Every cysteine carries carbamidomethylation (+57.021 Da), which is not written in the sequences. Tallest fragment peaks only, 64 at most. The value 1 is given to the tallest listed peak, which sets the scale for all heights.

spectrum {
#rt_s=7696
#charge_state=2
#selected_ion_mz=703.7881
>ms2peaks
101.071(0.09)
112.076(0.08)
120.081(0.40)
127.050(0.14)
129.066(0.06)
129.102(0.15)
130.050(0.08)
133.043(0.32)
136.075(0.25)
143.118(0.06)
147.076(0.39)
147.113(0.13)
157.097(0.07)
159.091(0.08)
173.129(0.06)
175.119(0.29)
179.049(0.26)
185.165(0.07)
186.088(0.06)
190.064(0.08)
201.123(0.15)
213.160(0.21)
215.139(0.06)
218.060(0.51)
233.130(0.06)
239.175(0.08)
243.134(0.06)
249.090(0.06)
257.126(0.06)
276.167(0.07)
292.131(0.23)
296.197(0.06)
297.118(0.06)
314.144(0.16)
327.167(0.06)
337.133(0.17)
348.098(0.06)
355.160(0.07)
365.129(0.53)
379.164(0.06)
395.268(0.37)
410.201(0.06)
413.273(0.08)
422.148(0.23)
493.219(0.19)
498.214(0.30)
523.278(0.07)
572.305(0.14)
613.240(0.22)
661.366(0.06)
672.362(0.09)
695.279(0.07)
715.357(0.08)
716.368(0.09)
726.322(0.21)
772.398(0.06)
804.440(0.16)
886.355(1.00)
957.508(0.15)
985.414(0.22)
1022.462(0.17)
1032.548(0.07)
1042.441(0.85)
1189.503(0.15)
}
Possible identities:
1. CGFGVCLDCYR	99%
Elemental formula: C58H87N17O18S3
Calculated mass: 1405.5577 Da
Error: +2.8 ppm
Matched intensity: 57%
Bonds covered: 8 of 10
Source protein: Lysine-specific demethylase 3B (KDM3B, Q7LBC6)
Residues: 1048-1058
Organism: Homo sapiens
Precursor neutral mass: 1405.562 Da
Peak assignments:
| m/z | ion |
|---|---|
| 120.081 | F immonium |
| 129.102 | GV-CO internal |
| 133.043 | a1 |
| 136.075 | Y immonium |
| 157.097 | GV internal |
| 175.119 | y1 |
| 190.064 | a2 |
| 218.060 | b2 |
| 337.133 | a3 |
| 365.129 | b3 |
| 422.148 | b4 |
| 493.219 | y7²⁺ |
| 498.214 | y3 |
| 613.240 | y4 |
| 695.279 | precursor-NH3²⁺ |
| 726.322 | y5 |
| 886.355 | y6 |
| 985.414 | y7 |
| 1042.441 | y8 |
| 1189.503 | y9 |

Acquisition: Biological source: Homo sapiens. The sample: material: colorectal tissue, microdissected cells (FFPE); clinical group: normal mucosa. Protein cleavage by trypsin. Fragmentation = HCD.